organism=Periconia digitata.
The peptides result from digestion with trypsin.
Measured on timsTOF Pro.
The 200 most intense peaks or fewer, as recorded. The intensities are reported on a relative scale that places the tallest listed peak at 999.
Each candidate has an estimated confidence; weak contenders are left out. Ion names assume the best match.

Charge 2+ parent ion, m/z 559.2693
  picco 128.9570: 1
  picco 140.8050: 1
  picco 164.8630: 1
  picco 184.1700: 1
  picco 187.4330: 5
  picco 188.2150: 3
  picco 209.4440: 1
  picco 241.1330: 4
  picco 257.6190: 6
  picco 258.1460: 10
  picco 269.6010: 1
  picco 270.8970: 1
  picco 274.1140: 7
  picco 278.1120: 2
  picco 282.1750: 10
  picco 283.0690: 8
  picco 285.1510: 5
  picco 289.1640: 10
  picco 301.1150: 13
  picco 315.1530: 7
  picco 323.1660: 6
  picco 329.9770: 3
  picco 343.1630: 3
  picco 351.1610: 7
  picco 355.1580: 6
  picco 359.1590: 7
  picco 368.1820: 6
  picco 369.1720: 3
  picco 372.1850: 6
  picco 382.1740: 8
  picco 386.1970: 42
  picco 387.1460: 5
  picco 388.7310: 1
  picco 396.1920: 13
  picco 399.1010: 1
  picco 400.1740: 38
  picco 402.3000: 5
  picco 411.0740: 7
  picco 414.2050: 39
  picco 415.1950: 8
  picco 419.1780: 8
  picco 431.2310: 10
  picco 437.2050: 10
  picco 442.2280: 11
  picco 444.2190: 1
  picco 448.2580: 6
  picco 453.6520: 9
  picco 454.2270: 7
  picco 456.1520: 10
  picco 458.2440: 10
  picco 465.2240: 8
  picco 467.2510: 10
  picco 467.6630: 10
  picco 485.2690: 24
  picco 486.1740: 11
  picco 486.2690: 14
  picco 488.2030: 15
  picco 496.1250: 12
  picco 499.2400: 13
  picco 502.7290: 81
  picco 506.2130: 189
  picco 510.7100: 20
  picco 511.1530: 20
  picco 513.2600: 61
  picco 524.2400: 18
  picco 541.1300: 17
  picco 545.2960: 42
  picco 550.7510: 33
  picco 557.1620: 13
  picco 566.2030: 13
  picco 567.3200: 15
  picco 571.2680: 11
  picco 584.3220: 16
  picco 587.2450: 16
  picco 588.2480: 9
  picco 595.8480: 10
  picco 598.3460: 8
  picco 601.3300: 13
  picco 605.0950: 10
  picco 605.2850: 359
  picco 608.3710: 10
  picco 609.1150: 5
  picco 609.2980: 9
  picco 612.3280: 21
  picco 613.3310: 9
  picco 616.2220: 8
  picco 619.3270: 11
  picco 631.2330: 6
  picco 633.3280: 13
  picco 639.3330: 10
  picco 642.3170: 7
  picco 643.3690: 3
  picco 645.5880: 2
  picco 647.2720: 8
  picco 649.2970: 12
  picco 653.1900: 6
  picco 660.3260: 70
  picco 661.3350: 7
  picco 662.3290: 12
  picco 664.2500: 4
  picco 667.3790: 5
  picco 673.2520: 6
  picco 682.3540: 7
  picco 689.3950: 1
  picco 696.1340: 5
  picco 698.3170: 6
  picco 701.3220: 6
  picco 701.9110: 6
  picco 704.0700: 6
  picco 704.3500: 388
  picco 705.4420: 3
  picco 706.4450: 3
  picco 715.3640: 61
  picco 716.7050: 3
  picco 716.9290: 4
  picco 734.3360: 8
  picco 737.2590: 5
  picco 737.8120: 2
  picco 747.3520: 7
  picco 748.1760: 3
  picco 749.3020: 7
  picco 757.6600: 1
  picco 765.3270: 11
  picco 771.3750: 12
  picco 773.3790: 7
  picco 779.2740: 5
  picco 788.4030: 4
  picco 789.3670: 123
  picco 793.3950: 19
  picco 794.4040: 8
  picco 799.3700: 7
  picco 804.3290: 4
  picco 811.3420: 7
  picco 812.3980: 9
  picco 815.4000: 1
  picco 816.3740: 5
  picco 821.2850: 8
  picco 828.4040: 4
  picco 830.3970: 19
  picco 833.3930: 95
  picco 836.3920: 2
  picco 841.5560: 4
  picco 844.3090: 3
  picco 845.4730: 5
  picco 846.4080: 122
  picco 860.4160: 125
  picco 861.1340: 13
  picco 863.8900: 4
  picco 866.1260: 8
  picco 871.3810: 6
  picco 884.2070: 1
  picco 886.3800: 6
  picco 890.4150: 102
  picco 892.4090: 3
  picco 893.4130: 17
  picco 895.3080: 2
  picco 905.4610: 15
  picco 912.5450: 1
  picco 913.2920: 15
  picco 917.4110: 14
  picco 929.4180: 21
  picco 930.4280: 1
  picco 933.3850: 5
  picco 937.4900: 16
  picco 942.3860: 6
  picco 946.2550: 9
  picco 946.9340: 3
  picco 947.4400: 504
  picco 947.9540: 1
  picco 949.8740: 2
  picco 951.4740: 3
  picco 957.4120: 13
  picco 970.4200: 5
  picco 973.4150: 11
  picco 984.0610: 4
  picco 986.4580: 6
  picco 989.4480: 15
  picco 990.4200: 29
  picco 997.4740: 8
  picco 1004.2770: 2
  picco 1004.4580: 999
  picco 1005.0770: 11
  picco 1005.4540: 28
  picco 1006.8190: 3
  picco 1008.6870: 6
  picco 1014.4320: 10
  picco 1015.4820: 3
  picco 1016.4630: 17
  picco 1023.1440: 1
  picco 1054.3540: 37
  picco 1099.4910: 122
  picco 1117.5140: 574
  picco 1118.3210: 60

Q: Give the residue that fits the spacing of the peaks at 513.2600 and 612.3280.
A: A gap of 99.0680 fits valine (V), residue mass 99.0684.

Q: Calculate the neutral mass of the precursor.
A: That works out to 1116.524 Da: (m/z − 1.00728) × 2.

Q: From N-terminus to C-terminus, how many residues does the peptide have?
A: The peptide has 11 residues.

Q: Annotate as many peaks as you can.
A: {"285.1510": "b4", "396.1920": "b5-H2O", "419.1780": "y3", "437.2050": "y8-NH3^2+", "465.2240": "y9-H2O^2+", "485.2690": "a6", "486.2690": "a6 iso1", "488.2030": "y4-H2O", "502.7290": "y10^2+", "506.2130": "y4", "513.2600": "b6", "550.7510": "prec-NH3^2+", "605.2850": "y5", "612.3280": "b7", "613.3310": "b7 iso1", "704.3500": "y6", "816.3740": "y7-NH3", "828.4040": "b9", "833.3930": "y7", "890.4150": "y8", "929.4180": "y9-H2O", "930.4280": "y9-H2O iso1", "947.4400": "y9", "986.4580": "y10-H2O", "1004.4580": "y10", "1005.4540": "y10 iso1"}

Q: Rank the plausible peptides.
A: IGGGEVVSEDR
ID confidence: 99%

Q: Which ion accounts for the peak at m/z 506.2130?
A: mz=506.2130; ion=y4; description=the last 4 residues (SEDR), charge 1+

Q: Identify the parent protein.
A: DUF1774-domain-containing protein (PDIGIT_LOCUS10780, A0A9W4UK48), residues 334 to 344.

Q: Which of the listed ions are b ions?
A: b4, b6, b7 and b9.

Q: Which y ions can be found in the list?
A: y3, y4, y5, y6, y7, y8, y9 and y10.